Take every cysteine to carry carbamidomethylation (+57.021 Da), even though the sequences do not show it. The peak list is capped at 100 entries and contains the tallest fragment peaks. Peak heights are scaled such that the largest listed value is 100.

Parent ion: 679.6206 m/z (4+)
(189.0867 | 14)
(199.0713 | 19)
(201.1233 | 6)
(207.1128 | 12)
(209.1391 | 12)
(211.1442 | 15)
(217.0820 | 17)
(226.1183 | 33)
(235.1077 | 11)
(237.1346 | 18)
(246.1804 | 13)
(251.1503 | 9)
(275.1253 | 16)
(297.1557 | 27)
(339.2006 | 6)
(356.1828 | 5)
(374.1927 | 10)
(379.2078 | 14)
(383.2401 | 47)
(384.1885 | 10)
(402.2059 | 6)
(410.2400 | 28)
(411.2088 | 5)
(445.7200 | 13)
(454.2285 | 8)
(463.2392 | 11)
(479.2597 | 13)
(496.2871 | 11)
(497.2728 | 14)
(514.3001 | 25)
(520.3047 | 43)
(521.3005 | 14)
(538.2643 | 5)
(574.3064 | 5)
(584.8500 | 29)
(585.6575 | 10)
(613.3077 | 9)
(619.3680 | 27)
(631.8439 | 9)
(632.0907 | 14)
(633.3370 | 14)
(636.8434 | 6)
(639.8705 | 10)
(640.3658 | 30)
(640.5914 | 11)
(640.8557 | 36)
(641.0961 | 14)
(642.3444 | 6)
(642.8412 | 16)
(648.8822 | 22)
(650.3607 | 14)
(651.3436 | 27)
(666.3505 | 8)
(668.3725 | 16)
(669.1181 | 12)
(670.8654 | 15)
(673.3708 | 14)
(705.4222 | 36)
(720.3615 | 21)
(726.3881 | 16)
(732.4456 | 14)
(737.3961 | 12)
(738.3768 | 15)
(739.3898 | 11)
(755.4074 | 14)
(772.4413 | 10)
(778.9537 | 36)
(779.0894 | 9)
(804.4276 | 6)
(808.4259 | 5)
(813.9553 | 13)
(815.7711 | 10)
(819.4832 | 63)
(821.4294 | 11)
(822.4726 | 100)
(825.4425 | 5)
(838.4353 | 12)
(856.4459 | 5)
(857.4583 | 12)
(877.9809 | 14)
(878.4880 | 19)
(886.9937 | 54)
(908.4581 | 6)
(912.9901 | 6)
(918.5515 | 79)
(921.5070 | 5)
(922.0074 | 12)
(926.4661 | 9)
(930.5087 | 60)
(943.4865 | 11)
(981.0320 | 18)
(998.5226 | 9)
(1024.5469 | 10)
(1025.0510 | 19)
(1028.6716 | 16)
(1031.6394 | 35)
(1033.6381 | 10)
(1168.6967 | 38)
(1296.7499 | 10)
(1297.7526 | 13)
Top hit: LPQASK(carb)STSESFIQHIVSLVHHVK
Estimated probability: 75%
Alternatives: (carb)-LPQASKSTSESFIQHIVSLVHHVK (25%)
The doubt is over which residue is modified.
Protein match: Bcl-2-associated transcription factor 1 (BCLAF1, Q9NYF8) | Location: 594-617
Fragment ions, taking the likeliest candidate:
- 246.1804: y2
- 383.2401: y3
- 520.3047: y4
- 619.3680: y5
- 732.4456: y6
- 819.4832: y7
- 918.5515: y8
- 1031.6394: y9
- 1168.6967: y10
- 584.8500: y10 2+
- 1296.7499: y11
- 648.8822: y11 2+
- 705.4222: y12 2+
- 778.9537: y13 2+
- 822.4726: y14 2+
- 886.9937: y15 2+
- 930.5087: y16 2+
- 981.0320: y17 2+
- 1024.5469: y18 2+
- 211.1442: b2
- 339.2006: b3
- 410.2400: b4
- 497.2728: b5
- 668.3725: b6
- 755.4074: b7
- 856.4459: b8
- 943.4865: b9
- 639.8705: y11-H2O 2+
- 640.3658: y11-NH3 2+
- 813.9553: y14-NH3 2+
- 877.9809: y15-H2O 2+
- 878.4880: y15-NH3 2+
- 921.5070: y16-H2O 2+
- 922.0074: y16-NH3 2+
- 479.2597: b5-H2O
- 650.3607: b6-H2O
- 651.3436: b6-NH3
- 737.3961: b7-H2O
- 738.3768: b7-NH3
- 838.4353: b8-H2O
- 926.4661: b9-NH3
- 463.2392: b9-H2O 2+
- 189.0867: int(ST)
- 199.0713: int(SE-H2O)
- 201.1233: int(SL)
- 207.1128: int(SF-CO)
- 209.1391: int(VH-CO)
- 217.0820: int(SE)
- 226.1183: int(PQ)
- 235.1077: int(SF)
- 237.1346: int(VH)
- 251.1503: int(HI)
- 275.1253: int(HH)
- 297.1557: int(PQA)
- 374.1927: int(VHH)
- 379.2078: int(IQH)
- 384.1885: int(PQAS)
- 1025.0510: y18 2+ isotope
- 1297.7526: y11 isotope

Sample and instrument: Organism of origin: Homo sapiens. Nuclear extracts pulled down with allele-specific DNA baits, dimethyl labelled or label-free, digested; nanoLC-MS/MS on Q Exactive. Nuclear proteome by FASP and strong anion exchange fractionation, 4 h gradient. Experimental condition: strain: LoVo. Digestion: trypsin. Fragmented using HCD.